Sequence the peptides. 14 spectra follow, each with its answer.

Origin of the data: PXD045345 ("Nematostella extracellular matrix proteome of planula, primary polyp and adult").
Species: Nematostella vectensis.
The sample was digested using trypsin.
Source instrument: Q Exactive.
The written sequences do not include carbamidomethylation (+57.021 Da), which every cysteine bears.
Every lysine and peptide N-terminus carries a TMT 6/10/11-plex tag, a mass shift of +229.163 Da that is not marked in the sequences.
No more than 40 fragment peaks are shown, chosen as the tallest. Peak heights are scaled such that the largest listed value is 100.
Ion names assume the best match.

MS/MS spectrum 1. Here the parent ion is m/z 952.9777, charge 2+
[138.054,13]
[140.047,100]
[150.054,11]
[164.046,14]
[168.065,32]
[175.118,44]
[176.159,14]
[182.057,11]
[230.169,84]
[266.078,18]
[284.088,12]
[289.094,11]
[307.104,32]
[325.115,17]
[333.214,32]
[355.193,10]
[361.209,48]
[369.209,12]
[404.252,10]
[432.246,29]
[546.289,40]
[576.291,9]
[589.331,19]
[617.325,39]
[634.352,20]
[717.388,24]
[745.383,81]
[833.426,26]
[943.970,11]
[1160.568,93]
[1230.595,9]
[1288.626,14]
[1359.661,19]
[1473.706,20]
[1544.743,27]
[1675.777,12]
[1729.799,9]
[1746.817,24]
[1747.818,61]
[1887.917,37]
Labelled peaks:
175.118  y1
576.291  y5
833.426  y8
1160.568  y11
1288.626  y12
1359.661  y13
1473.706  y14
1544.743  y15
361.209  b1
432.246  b2
546.289  b3
617.325  b4
745.383  b5
1230.595  b10
333.214  a1
404.252  a2
589.331  a4
717.388  a5
943.970  parent-H2O^2
230.169  cleaved tag
Proposed peptide: MANAQPTESAVGNMVR, probability 0.99
Modifications: only the fixed ones

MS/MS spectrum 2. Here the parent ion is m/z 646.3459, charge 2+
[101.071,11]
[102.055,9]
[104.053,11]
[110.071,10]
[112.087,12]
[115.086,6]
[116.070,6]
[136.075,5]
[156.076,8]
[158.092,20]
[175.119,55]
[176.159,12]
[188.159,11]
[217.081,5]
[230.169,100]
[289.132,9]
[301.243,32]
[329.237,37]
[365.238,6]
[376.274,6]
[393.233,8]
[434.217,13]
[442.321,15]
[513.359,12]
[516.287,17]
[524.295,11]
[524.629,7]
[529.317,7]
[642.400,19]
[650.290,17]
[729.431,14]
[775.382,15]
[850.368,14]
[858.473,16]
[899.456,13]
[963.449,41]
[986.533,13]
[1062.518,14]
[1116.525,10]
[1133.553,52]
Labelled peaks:
175.119  y1
434.217  y3
650.290  y5
850.368  y7
963.449  y8
329.237  b1
442.321  b2
513.359  b3
642.400  b4
729.431  b5
858.473  b6
986.533  b7
158.092  y1-NH3
289.132  y2-NH3
301.243  a1
217.081  int ES
101.071  Q immonium
102.055  E immonium
104.053  M immonium
112.087  R-NH3 immonium
230.169  cleaved tag
Proposed peptide: VLAESEQMR, probability 0.99
Modifications: only the fixed ones

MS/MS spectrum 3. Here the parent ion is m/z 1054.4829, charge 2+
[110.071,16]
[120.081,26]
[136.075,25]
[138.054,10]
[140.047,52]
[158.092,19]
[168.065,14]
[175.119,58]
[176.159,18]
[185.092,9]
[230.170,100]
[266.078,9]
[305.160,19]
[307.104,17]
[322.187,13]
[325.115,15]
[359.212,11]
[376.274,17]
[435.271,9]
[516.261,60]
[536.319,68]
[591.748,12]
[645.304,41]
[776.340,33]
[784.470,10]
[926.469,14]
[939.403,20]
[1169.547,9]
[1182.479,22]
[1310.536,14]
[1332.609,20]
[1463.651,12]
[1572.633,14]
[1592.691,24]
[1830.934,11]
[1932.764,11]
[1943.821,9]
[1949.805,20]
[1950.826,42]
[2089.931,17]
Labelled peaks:
175.119  y1
322.187  y2
435.271  y3
536.319  y4
926.469  y7
1169.547  y9
1332.609  y10
1463.651  y11
1592.691  y12
516.261  b3
645.304  b4
776.340  b5
939.403  b6
1182.479  b8
1310.536  b9
1572.633  b11
158.092  y1-NH3
305.160  y2-NH3
120.081  F immonium
136.075  Y immonium
230.170  cleaved tag
Proposed peptide: GNDEMYNEQFDTIFR, probability 0.99
Modifications: only the fixed ones

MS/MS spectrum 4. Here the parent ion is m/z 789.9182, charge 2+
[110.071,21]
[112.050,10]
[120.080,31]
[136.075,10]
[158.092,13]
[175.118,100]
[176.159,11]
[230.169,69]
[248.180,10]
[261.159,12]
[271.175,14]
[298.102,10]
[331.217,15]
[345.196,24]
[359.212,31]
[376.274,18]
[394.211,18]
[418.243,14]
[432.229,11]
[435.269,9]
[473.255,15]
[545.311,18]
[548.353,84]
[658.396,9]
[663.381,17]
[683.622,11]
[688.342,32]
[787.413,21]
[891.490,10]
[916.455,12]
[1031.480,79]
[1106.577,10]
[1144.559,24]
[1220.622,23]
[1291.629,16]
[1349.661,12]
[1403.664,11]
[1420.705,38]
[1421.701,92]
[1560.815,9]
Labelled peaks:
175.118  y1
435.269  y3
548.353  y4
663.381  y5
891.490  y7
1106.577  y9
1220.622  y10
359.212  b1
473.255  b2
688.342  b4
787.413  b5
916.455  b6
1031.480  b7
1144.559  b8
1291.629  b9
158.092  y1-NH3
271.175  y2-NH3
418.243  y3-NH3
331.217  a1
261.159  int IF
120.080  F immonium
230.169  cleaved tag
Proposed peptide: ENSQVEDIFLR, probability 0.99
Modifications: only the fixed ones

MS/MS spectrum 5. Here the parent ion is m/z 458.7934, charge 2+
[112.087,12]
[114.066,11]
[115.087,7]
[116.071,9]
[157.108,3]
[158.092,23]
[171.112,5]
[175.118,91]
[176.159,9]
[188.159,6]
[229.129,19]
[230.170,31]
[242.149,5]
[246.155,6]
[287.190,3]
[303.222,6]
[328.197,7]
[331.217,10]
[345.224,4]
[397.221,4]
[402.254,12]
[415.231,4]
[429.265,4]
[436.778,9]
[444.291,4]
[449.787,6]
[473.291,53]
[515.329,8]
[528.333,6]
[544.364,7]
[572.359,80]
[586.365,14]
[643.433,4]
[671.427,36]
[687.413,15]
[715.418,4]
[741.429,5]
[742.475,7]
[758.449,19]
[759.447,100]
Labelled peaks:
175.118  y1
246.155  y2
345.224  y3
444.291  y4
515.329  y5
586.365  y6
331.217  b1
402.254  b2
473.291  b3
572.359  b4
671.427  b5
157.108  y1-H2O
158.092  y1-NH3
229.129  y2-NH3
328.197  y3-NH3
303.222  a1
544.364  a4
643.433  a5
449.787  parent-H2O^2
171.112  int AV
242.149  int AAV
112.087  R-NH3 immonium
230.170  cleaved tag
Proposed peptide: TAAVVAR, probability 0.99
Modifications: only the fixed ones

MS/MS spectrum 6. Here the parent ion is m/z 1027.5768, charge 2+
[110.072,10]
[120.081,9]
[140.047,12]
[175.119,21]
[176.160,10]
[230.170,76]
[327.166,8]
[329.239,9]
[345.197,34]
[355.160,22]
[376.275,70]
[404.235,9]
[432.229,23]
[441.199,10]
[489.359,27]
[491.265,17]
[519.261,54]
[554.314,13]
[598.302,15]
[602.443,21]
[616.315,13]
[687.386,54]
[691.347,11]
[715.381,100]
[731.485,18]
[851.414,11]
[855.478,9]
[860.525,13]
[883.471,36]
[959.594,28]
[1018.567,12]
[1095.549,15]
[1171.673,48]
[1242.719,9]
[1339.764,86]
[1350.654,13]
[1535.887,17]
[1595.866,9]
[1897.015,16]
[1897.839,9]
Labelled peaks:
376.275  y1
489.359  y2
602.443  y3
731.485  y4
860.525  y5
959.594  y6
1171.673  y8
1242.719  y9
1339.764  y10
1535.887  y12
855.478  y14^2
345.197  b1
432.229  b2
519.261  b3
616.315  b4
715.381  b5
883.471  b7
1095.549  b9
598.302  b4-H2O
404.235  a2
491.265  a3
687.386  a5
1018.567  parent-H2O^2
441.199  int PDVE
230.170  cleaved tag
Proposed peptide: DSSPVPAPDVEELIK, probability 0.99
Modifications: only the fixed ones

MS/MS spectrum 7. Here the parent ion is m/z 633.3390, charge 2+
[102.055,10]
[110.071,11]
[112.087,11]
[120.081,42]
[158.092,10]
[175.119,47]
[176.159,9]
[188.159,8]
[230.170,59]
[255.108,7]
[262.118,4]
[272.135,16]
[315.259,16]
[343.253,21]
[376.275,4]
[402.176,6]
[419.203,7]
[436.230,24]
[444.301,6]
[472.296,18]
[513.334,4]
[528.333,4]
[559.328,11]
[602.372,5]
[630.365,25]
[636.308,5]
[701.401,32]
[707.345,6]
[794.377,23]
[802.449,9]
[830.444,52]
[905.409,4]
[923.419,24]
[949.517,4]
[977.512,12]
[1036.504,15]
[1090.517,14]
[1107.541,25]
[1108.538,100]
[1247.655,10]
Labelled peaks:
175.119  y1
436.230  y3
636.308  y5
707.345  y6
794.377  y7
923.419  y8
343.253  b1
472.296  b2
559.328  b3
630.365  b4
701.401  b5
830.444  b6
977.512  b7
158.092  y1-NH3
272.135  y2-NH3
419.203  y3-NH3
905.409  y8-H2O
315.259  a1
444.301  a2
602.372  a4
802.449  a6
949.517  a7
262.118  int FN
102.055  E immonium
112.087  R-NH3 immonium
120.081  F immonium
230.170  cleaved tag
Proposed peptide: LESAAEFNR, probability 0.99
Modifications: only the fixed ones

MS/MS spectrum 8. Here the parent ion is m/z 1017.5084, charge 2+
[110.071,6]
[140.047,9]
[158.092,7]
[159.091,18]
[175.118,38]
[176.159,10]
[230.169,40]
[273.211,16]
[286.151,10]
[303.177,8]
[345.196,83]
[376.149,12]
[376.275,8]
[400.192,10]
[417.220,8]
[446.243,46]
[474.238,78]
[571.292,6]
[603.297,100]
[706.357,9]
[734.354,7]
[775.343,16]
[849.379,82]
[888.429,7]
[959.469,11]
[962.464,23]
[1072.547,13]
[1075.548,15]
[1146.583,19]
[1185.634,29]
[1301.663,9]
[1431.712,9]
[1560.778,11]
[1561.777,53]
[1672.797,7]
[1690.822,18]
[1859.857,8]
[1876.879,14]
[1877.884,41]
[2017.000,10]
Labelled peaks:
175.118  y1
303.177  y2
417.220  y3
603.297  y4
775.343  y6
888.429  y7
959.469  y8
1072.547  y9
1185.634  y10
1560.778  y13
345.196  b1
474.238  b2
571.292  b3
734.354  b4
849.379  b5
962.464  b6
1075.548  b7
1146.583  b8
1431.712  b11
158.092  y1-NH3
286.151  y2-NH3
400.192  y3-NH3
1672.797  y14-NH3
446.243  a2
706.357  a4
376.149  int PYD
159.091  W immonium
230.169  cleaved tag
Proposed peptide: DEPYDILAIGDWNQR, probability 0.99
Modifications: only the fixed ones

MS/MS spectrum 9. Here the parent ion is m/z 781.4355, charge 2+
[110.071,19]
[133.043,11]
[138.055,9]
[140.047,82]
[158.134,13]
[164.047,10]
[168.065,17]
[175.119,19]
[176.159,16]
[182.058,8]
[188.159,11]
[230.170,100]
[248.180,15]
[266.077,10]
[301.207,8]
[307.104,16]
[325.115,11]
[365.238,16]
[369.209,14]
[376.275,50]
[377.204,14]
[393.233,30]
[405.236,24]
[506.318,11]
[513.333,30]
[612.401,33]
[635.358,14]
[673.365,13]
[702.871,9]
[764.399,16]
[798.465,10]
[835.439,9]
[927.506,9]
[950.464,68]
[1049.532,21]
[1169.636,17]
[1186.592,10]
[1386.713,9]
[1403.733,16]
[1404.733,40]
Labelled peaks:
376.275  y1
513.333  y2
612.401  y3
798.465  y5
927.506  y6
1169.636  y8
393.233  b1
506.318  b2
635.358  b3
764.399  b4
835.439  b5
950.464  b6
1049.532  b7
1186.592  b8
365.238  a1
110.071  H immonium
230.170  cleaved tag
Proposed peptide: YLEEADVHK, probability 0.99
Modifications: only the fixed ones

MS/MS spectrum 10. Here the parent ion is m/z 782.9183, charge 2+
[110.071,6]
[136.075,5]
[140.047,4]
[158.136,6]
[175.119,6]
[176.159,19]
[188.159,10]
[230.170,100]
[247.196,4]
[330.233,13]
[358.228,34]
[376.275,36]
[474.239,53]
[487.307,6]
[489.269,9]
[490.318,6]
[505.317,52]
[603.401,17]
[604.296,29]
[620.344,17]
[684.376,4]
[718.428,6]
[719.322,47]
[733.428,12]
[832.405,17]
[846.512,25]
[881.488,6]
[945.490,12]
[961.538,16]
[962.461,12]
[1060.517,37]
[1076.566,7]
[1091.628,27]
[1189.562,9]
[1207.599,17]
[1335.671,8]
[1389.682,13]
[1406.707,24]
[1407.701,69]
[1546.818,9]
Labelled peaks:
376.275  y1
505.317  y2
620.344  y3
733.428  y4
846.512  y5
961.538  y6
1076.566  y7
1207.599  y8
358.228  b1
489.269  b2
604.296  b3
719.322  b4
832.405  b5
945.490  b6
1060.517  b7
1189.562  b8
487.307  y2-H2O
330.233  a1
230.170  cleaved tag
Proposed peptide: QMDDLLDEK, probability 0.99
Modifications: only the fixed ones

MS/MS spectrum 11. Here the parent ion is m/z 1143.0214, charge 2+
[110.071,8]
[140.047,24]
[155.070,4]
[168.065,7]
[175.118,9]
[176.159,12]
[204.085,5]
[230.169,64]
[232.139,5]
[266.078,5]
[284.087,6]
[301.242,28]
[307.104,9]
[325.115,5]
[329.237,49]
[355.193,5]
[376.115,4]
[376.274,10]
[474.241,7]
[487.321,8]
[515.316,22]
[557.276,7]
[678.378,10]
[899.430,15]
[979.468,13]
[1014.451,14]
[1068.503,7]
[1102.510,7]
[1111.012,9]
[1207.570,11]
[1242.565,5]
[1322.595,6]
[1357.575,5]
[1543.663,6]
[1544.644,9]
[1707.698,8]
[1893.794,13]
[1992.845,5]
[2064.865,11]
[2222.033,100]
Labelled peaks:
175.118  y1
232.139  y2
474.241  y5
329.237  b1
515.316  b2
678.378  b3
979.468  b6
1207.570  b8
1322.595  b9
557.276  y6-CH4SO
899.430  y9-CH4SO
1014.451  y10-CH4SO
1242.565  y12-CH4SO
1543.663  y15-CH4SO
301.242  a1
487.321  a2
1111.012  parent-CH4SO^2
230.169  cleaved tag
Proposed peptide: VWYGEDLDDVNEM(ox)GNAGR, probability 0.99
Modifications: oxidation on M13

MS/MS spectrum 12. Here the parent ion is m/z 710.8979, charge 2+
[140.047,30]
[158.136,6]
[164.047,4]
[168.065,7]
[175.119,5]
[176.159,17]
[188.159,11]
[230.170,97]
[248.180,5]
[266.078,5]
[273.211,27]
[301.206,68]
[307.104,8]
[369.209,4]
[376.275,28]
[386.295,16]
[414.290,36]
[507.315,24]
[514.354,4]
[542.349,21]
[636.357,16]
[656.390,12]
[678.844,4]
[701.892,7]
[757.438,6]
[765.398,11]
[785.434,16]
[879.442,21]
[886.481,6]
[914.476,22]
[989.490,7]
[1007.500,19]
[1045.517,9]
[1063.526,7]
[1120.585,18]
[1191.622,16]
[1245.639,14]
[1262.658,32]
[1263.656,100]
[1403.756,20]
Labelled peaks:
376.275  y1
507.315  y2
636.357  y3
765.398  y4
879.442  y5
1007.500  y6
1120.585  y7
301.206  b1
414.290  b2
542.349  b3
656.390  b4
785.434  b5
914.476  b6
1045.517  b7
989.490  y6-H2O
273.211  a1
386.295  a2
514.354  a3
757.438  a5
886.481  a6
701.892  parent-H2O^2
230.170  cleaved tag
Proposed peptide: AIQNEEMK, probability 0.99
Modifications: only the fixed ones

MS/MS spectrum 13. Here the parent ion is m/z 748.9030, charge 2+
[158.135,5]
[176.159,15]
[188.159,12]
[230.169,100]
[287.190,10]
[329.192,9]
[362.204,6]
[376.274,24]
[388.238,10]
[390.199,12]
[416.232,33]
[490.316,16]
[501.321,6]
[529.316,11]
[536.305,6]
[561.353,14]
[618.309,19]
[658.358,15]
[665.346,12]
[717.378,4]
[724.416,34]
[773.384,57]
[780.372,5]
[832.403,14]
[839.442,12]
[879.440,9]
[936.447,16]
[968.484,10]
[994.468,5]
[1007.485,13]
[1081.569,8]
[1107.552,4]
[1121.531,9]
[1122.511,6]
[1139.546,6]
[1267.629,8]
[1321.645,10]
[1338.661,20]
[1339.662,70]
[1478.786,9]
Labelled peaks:
376.274  y1
490.316  y2
561.353  y3
724.416  y4
839.442  y5
968.484  y6
1081.569  y7
287.190  b1
416.232  b2
529.316  b3
658.358  b4
773.384  b5
936.447  b6
1007.485  b7
1121.531  b8
388.238  a2
501.321  a3
230.169  cleaved tag
Proposed peptide: GEIEDYANK, probability 0.99
Modifications: only the fixed ones

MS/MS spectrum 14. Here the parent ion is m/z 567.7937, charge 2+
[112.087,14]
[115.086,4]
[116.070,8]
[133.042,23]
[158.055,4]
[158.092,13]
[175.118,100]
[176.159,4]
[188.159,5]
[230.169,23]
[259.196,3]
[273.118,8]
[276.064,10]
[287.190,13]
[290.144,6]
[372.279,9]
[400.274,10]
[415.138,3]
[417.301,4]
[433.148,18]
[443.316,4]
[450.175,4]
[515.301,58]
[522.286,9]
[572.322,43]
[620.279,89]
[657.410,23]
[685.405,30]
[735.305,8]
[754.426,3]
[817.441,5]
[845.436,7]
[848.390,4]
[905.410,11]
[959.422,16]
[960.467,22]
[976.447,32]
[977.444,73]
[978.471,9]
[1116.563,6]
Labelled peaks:
175.118  y1
290.144  y2
450.175  y3
620.279  y5
735.305  y6
848.390  y7
287.190  b1
400.274  b2
515.301  b3
572.322  b4
685.405  b5
845.436  b6
960.467  b7
158.092  y1-NH3
273.118  y2-NH3
433.148  y3-NH3
259.196  a1
372.279  a2
657.410  a5
817.441  a6
276.064  int CD
112.087  R-NH3 immonium
133.042  C(cam) immonium
230.169  cleaved tag
Proposed peptide: GLDGICDR, probability 0.99
Modifications: only the fixed ones